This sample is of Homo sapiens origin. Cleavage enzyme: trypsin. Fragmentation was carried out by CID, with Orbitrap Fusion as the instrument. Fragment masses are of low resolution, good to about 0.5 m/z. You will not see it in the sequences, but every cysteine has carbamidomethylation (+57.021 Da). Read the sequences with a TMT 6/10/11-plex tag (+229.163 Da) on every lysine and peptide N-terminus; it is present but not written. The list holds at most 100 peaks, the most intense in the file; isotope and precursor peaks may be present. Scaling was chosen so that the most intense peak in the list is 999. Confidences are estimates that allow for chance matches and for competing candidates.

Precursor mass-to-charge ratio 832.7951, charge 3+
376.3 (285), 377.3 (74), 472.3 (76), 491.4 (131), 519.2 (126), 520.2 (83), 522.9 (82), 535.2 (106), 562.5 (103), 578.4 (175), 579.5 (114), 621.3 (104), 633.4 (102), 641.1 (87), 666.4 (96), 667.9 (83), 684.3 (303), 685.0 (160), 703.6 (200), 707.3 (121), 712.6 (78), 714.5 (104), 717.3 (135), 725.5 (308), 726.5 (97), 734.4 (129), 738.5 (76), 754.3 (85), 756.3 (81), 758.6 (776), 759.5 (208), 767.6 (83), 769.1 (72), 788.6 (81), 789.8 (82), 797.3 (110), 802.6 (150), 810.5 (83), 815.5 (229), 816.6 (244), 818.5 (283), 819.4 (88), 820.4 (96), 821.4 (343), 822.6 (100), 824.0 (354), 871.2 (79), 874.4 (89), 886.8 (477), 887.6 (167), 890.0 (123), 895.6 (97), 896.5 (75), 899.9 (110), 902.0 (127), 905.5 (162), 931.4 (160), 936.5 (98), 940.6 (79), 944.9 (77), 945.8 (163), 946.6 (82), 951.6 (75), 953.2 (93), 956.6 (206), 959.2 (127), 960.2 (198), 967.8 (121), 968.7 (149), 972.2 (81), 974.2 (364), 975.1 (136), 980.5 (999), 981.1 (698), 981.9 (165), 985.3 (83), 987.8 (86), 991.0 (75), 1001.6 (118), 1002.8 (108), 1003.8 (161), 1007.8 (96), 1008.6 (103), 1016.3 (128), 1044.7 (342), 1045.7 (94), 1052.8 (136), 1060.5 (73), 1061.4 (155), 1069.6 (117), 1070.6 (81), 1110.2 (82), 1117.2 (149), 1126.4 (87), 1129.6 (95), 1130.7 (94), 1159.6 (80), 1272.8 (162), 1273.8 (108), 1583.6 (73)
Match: ALNIAEDLGQIQYLFSDK (65%); or ALNIAEDLGQIQYIFSDK (25%)
The sequence fits with Ile and with Leu.
Identified fragments for the leading candidate: y1+ 376.3 | y1+ iso1 377.3 | y2+ 491.4 | y3+ 578.4 | b11++ 684.3 | b5+ 712.6 | y10++ 714.5 | y4+ 725.5 | y4+ iso1 726.5 | b13-H2O++ or y5-NH3+ 821.4 | b14++ 886.8 | b7+ 956.6 | b15++ 960.2 | y15++ 985.3 | y6+ 1001.6 | b16++ 1003.8 | b17++ 1061.4 | b8+ 1069.6 | b8+ iso1 1070.6 | y7+ 1129.6